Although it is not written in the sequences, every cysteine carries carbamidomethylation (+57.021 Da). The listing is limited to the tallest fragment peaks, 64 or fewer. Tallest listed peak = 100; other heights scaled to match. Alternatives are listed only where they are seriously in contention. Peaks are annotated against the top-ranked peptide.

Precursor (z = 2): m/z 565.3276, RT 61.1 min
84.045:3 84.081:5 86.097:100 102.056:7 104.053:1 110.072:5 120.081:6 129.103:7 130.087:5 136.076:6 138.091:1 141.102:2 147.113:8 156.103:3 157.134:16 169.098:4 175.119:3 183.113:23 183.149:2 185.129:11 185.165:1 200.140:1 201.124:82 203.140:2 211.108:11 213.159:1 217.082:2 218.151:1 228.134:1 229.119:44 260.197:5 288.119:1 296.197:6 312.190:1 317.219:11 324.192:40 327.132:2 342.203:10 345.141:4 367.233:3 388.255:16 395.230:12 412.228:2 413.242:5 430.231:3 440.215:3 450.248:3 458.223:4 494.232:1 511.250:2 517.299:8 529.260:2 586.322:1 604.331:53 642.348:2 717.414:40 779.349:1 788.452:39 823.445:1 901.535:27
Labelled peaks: y1 at 147.113; y2 at 260.197; y3 at 317.219; y4 at 388.255; y5 at 517.299; y6 at 604.331; y7 at 717.414; y8 at 788.452; y9 at 901.535; b2 at 229.119; b3 at 342.203; b4 at 413.242; y1-H2O at 129.103; y1-NH3 at 130.087; y6-H2O at 586.322; b2-H2O at 211.108; b3-H2O at 324.192; b4-H2O at 395.230; a1 at 102.056; a2 at 201.124; int. LA-CO at 157.134; int. LA at 185.129; int. VL-CO at 185.165; int. VL at 213.159; int. SE at 217.082; int. SEA at 288.119; int. SEAG at 345.141; immonium E-H2O at 84.045; immonium K-NH3 at 84.081; immonium L/I at 86.097
Leading candidate: EVLAISEAGLK (confidence 99%)
Mods: none
Formula: C50H88N12O17
Monoisotopic mass: 1128.6390 Da
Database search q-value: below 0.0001
From protein: Glutamate--cysteine ligase (Pden_2845, A1B5Y5)
Position in protein: 393-403
Organism: Paracoccus denitrificans
Residues the ladder does not order: E1-V2

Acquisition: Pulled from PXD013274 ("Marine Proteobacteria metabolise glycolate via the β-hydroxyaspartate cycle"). The biological source of the sample is Paracoccus denitrificans PD1222. Proteolytic enzyme: trypsin. Data were collected on Q Exactive.